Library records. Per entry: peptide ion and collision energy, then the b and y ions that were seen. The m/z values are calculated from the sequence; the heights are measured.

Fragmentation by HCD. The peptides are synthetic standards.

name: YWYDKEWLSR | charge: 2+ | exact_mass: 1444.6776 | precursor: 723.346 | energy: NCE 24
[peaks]
{175.119, 6} <y1>
{262.151, 8} <y2>
{350.150, 72} <b2>
{375.235, 8} <y3>
{513.213, 8} <b3>
{548.775, 52} <y8(2+)>
{561.314, 19} <y4>
{628.240, 11} <b4>
{641.814, 53} <y9(2+)>
{690.357, 27} <y5>
{756.335, 5} <b5>
{818.452, 27} <y6>
{885.378, 8} <b6>
{933.479, 37} <y7>
{1096.542, 100} <y8>
{1184.541, 5} <b8>

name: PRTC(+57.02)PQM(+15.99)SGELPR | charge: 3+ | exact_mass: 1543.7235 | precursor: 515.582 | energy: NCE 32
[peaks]
{136.589, 1} <y2(2+)>
{175.119, 7} <y1>
{254.161, 10} <b2>
{258.123, 9} <b4(2+)>
{272.172, 22} <y2>
{306.650, 13} <b5(2+)>
{355.209, 5} <b3>
{370.679, 41} <b6(2+)>
{385.256, 29} <y3>
{403.197, 3} <y7(2+)>
{444.197, 12} <b7(2+)>
{467.227, 1} <y8(2+)>
{514.298, 17} <y4>
{515.240, 87} <b4>
{515.753, 15} <y9(2+)>
{571.320, 58} <y5>
{612.292, 3} <b5>
{658.352, 100} <y6>
{740.351, 35} <b6>
{805.387, 30} <y7>
{887.386, 2} <b7>
{933.446, 2} <y8>
{1030.499, 2} <y9>
{1160.482, 1} <b10>

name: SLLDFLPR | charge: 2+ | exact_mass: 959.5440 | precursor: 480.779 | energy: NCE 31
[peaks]
{175.119, 5} <y1>
{201.123, 60} <b2>
{272.172, 21} <y2>
{314.207, 3} <b3>
{380.721, 2} <y6(2+)>
{385.256, 13} <y3>
{429.234, 2} <b4>
{532.324, 82} <y4>
{647.351, 93} <y5>
{760.435, 100} <y6>

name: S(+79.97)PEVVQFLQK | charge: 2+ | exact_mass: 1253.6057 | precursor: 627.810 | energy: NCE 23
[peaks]
{147.113, 20} <y1>
{265.058, 13} <b2>
{275.171, 13} <y2>
{388.255, 9} <y3>
{394.101, 21} <b3>
{493.169, 37} <b4>
{535.324, 23} <y4>
{544.311, 24} <y9(2+)>
{592.238, 13} <b5>
{663.382, 41} <y5>
{720.296, 3} <b6>
{762.451, 100} <y6>
{861.519, 69} <y7>
{867.365, 4} <b7>
{990.562, 13} <y8>
{1108.507, 5} <b9>

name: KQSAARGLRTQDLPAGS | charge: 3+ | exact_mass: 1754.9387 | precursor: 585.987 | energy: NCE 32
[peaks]
{106.050, 27} <y1>
{163.071, 31} <y2>
{234.108, 2} <y3>
{257.161, 2} <b2>
{331.161, 33} <y4>
{444.245, 4} <y5>
{529.285, 2} <y10(2+)>
{559.272, 1} <y6>
{599.344, 2} <b11(2+)>
{656.858, 100} <b12(2+)>
{706.884, 2} <y14(2+)>
{713.400, 89} <b13(2+)>
{750.400, 31} <y15(2+)>
{761.926, 9} <b14(2+)>
{797.445, 65} <b15(2+)>
{812.474, 6} <b8>
{814.429, 36} <y16(2+)>
{825.955, 38} <b16(2+)>

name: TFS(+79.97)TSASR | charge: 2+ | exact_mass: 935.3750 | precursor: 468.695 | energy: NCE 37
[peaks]
{175.119, 42} <y1>
{210.614, 3} <y4(2+)>
{249.123, 30} <b2>
{262.151, 17} <y2>
{333.188, 32} <y3>
{420.220, 95} <y4>
{521.268, 100} <y5>
{688.266, 26} <y6>

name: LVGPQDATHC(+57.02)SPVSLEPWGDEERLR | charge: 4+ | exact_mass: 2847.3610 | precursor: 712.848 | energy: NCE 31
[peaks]
{175.119, 6} <y1>
{213.160, 21} <b2>
{222.656, 3} <y3(2+)>
{270.181, 3} <b3>
{287.177, 3} <y4(2+)>
{351.698, 11} <y5(2+)>
{437.723, 3} <y7(2+)>
{444.304, 1} <y3>
{561.621, 3} <y14(3+)>
{579.289, 47} <y9(2+)>
{643.810, 6} <y10(2+)>
{689.662, 6} <y17(3+)>
{700.352, 7} <y11(2+)>
{702.389, 3} <y5>
{723.344, 3} <y18(3+)>
{743.868, 27} <y12(2+)>
{747.024, 6} <y19(3+)>
{785.366, 13} <y20(3+)>
{793.402, 9} <y13(2+)>
{828.052, 6} <y21(3+)>
{841.928, 33} <y14(2+)>
{860.403, 20} <y22(3+)>
{879.410, 100} <y23(3+)>
{885.444, 23} <y15(2+)>
{912.433, 6} <y24(3+)>
{965.460, 23} <y16(2+)>
{1033.989, 16} <y17(2+)>
{1084.513, 11} <y18(2+)>
{1120.032, 9} <y19(2+)>
{1157.570, 4} <y9>
{1177.545, 9} <y20(2+)>
{1241.574, 4} <y21(2+)>

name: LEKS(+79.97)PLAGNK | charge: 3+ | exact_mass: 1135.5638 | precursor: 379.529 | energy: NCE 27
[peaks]
{147.113, 17} <y1>
{195.111, 3} <y4(2+)>
{243.134, 9} <b2>
{261.156, 9} <y2>
{269.617, 2} <b4(2+)>
{300.179, 8} <y6(2+)>
{318.177, 32} <y3>
{371.229, 4} <b3>
{389.214, 100} <y4>
{447.726, 15} <y8(2+)>
{502.298, 11} <y5>
{512.247, 7} <y9(2+)>
{538.227, 3} <b4>
{599.351, 24} <y6>
{635.280, 2} <b5>
{748.364, 2} <b6>
{766.349, 3} <y7>

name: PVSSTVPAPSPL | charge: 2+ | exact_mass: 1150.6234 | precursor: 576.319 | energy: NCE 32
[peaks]
{197.128, 8} <b2>
{229.155, 100} <y2>
{284.160, 8} <b3>
{316.187, 6} <y3>
{371.193, 3} <b4>
{413.239, 19} <y4>
{472.240, 9} <b5>
{571.309, 12} <b6>
{581.329, 12} <y6>
{668.361, 3} <b7>
{739.398, 5} <b8>
{923.483, 3} <b10>

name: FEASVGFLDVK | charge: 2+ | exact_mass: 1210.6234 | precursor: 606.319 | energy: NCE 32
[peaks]
{147.113, 10} <y1>
{246.181, 18} <y2>
{277.118, 88} <b2>
{348.155, 16} <b3>
{361.208, 13} <y3>
{435.187, 5} <b4>
{474.292, 13} <y4>
{621.361, 8} <y5>
{678.382, 57} <y6>
{777.451, 24} <y7>
{864.483, 42} <y8>
{935.520, 100} <y9>
{1064.562, 12} <y10>

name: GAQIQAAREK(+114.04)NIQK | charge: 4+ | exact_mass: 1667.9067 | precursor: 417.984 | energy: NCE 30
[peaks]
{129.066, 49} <b2>
{147.113, 20} <y1>
{257.124, 22} <b3>
{275.171, 12} <y2>
{370.208, 7} <b4>
{388.255, 6} <y3>
{498.267, 2} <b5>
{502.298, 5} <y4>
{515.294, 8} <y7(2+)>
{550.812, 29} <y8(2+)>
{569.304, 8} <b6>
{586.331, 100} <y9(2+)>
{650.360, 64} <y10(2+)>
{697.879, 2} <b12(2+)>
{706.902, 6} <y11(2+)>
{744.436, 2} <y5>

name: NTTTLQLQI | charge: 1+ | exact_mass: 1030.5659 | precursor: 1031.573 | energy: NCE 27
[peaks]
{216.098, 33} <b2>
{260.160, 29} <y2>
{317.146, 10} <b3>
{373.245, 17} <y3>
{418.193, 32} <b4>
{501.303, 46} <y4>
{531.277, 46} <b5>
{614.387, 15} <y5>
{659.336, 84} <b6>
{772.420, 100} <b7>
{816.483, 5} <y7>
{900.479, 24} <b8>